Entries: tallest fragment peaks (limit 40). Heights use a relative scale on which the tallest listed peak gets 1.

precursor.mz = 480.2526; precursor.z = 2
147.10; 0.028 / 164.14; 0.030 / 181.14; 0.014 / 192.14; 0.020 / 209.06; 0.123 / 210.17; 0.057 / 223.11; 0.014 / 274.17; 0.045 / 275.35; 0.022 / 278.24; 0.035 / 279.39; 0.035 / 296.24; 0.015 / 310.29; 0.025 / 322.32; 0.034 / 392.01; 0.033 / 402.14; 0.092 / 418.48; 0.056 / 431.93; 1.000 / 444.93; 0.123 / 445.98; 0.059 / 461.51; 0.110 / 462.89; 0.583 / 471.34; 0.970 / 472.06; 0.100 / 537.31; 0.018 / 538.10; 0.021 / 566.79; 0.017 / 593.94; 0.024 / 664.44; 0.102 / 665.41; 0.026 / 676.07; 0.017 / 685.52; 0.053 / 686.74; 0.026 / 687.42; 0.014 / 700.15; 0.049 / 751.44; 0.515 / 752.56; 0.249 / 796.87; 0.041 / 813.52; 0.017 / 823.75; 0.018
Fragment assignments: 147.10 y1; 181.14 a2; 209.06 b2; 278.24 b3-H2O; 310.29 y2; 444.93 y7++; 471.34 p-H2O++; 472.06 p-NH3++; 537.31 b5; 664.44 y5; 665.41 y5 13C; 751.44 y6; 752.56 y6 13C
Proposed peptide: AHSIQIM[Dioxidation]K [probable]
Formula: C40H70N12O13S | Calculated monoisotopic mass: 958.4906 Da | Precursor error: +0.0 ppm | Share of listed intensity explained: 48% | Protein's organism: Homo sapiens | Observed mass: 958.491 Da | Residues the ladder does not order: I4-Q5

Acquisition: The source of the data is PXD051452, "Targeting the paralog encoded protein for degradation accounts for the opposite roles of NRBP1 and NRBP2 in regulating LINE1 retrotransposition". organism=Homo sapiens. Recorded for this sample: strain: MCF-7; material: cells; extract: immunoprecipitate, in-gel trypsin digest. The proteins were cleaved with trypsin. Expect fragment mass errors of up to 0.5 m/z.